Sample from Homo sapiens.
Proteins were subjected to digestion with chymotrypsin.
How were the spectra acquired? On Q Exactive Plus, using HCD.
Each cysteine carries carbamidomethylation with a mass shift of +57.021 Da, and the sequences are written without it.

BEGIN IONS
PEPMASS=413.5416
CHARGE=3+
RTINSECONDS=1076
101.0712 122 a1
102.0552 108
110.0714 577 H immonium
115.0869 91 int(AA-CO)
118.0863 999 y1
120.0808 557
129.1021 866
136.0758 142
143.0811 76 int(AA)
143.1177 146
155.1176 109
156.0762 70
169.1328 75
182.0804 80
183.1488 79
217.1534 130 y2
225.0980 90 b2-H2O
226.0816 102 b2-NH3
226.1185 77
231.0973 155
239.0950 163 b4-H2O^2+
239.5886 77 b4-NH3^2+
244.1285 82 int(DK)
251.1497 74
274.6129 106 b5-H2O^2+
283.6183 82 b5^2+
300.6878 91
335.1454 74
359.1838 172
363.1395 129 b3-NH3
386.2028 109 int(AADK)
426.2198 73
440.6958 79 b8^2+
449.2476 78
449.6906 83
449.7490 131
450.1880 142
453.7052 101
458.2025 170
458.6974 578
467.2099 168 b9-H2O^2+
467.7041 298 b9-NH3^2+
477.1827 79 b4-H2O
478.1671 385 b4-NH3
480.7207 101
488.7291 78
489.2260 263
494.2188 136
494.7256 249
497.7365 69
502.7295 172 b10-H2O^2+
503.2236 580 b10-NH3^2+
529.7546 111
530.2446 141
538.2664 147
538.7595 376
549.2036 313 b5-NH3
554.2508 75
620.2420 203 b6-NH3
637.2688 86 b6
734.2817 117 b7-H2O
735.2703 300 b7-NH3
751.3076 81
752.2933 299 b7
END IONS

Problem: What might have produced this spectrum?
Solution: QNHDAADKAAVV - 0.99